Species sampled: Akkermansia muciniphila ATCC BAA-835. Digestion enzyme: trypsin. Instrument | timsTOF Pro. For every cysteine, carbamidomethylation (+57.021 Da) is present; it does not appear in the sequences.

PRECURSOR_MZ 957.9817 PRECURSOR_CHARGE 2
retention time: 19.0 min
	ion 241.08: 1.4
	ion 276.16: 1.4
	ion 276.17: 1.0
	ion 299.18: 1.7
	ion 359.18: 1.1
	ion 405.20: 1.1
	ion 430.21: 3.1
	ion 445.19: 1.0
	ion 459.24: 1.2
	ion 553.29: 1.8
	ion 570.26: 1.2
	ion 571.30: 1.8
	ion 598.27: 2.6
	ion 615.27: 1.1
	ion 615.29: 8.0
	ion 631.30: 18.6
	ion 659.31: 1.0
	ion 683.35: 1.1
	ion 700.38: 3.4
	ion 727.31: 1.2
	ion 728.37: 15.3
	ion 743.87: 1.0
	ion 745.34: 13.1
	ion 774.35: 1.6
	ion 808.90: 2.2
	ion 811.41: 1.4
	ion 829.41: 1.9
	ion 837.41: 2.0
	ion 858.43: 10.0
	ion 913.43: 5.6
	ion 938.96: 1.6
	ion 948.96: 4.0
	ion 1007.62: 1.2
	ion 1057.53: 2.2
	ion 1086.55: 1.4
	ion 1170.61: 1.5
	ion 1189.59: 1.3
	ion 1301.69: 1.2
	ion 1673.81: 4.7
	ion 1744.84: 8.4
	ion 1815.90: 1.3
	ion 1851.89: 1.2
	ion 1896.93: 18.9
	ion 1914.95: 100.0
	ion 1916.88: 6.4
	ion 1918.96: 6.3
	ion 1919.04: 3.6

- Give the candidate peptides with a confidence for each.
  VAAGMGQITEVINPEETR (99%)

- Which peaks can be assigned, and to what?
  {"276.16": "y2", "631.30": "y5", "745.34": "y6", "858.43": "y7", "1086.55": "y9", "808.90": "y14(2+)", "1673.81": "y15", "837.41": "y15(2+)", "1744.84": "y16", "1815.90": "y17", "430.21": "b5", "615.29": "b7", "728.37": "b8", "829.41": "b9", "1057.53": "b11", "1170.61": "b12", "598.27": "b7-17", "811.41": "b9-18", "700.38": "a8", "948.96": "precursor-18(2+)", "1914.95": "precursor"}

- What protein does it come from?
  Carboxyl transferase (Amuc_0201, B2UM96), residues 477 to 494.

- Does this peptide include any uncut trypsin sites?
  The peptide contains none.

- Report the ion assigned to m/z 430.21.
  m/z 430.21 is assigned as b5, that is, the first 5 residues (VAAGM), charge 1+.